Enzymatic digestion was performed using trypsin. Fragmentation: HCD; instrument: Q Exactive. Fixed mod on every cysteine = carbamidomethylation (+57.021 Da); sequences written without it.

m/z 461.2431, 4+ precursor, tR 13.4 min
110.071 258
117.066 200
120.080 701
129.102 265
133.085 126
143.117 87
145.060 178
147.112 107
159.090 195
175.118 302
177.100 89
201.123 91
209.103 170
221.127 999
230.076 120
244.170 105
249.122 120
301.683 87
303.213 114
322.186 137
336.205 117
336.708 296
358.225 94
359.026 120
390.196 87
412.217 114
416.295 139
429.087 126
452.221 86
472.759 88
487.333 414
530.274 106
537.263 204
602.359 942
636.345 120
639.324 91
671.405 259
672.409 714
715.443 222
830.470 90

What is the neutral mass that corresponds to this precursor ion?
By the relation M = (m/z − 1.00728) × 4, M is 1840.943 Da.

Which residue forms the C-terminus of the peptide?
Arginine, i.e. R.

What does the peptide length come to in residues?
Peptide length = 17 residues.

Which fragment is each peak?
- 175.12: y1
- 303.21: y2
- 416.30: y3
- 487.33: y4
- 244.17: y4++
- 602.36: y5
- 301.68: y5++
- 715.44: y6
- 358.23: y6++
- 830.47: y7
- 472.76: y8++
- 530.27: y9++
- 639.32: y11++
- 145.06: b2
- 452.22: b5
- 636.35: b7
- 117.07: a2
- 209.10: int(AH)
- 230.08: int(DN)
- 322.19: int(AHL)
- 110.07: Imm-H
- 120.08: Imm-F

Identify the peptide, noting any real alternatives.
1) SGVAHLAFDNDIDALKR	secure